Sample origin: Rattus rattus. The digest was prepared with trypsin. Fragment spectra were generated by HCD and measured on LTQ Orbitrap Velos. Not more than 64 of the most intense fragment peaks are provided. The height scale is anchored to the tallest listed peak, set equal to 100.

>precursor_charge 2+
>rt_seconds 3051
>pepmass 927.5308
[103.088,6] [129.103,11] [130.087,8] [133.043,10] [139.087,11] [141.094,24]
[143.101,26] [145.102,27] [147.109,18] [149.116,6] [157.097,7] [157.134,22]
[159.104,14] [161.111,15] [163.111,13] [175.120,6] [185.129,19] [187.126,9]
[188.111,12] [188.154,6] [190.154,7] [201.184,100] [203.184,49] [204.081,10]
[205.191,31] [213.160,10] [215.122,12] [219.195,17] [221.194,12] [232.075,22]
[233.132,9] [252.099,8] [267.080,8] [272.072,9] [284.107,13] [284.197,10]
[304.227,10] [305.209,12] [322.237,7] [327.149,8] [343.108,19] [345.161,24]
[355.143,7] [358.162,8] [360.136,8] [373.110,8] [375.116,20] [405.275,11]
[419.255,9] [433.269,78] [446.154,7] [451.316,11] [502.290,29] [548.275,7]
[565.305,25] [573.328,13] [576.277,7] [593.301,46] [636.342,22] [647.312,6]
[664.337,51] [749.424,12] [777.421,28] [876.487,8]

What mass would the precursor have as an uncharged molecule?
1853.047 Da, i.e. (m/z − 1.00728) × 2.

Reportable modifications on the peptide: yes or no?
Yes. Modification(s): an iTRAQ 8-plex tag on the N-terminus, carbamidomethylation on C2 and an iTRAQ 8-plex tag on K11.

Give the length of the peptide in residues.
A total of 11 residues.

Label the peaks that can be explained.
y1	451.316
b1	433.269
b2	593.301
b3	664.337
b4	777.421
b5	876.487
b2-NH3	576.277
b3-NH3	647.312
a1	405.275
a2	565.305
a3	636.342
a4	749.424
internal ALV	284.197
internal C[Carbamidomethyl]AL	345.161
internal LED	358.162
Imm-C(cam)	133.043
cleaved tag	305.209

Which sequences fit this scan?
[iTRAQ8plex]-QC[Carbamidomethyl]ALVALEDVK[iTRAQ8plex]
How sure: 0.99
Competing matches: -

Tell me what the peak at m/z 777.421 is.
The peak at m/z 777.421 belongs to b4, i.e. the first 4 residues (QCAL), charge 1+.

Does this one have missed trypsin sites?
No, none.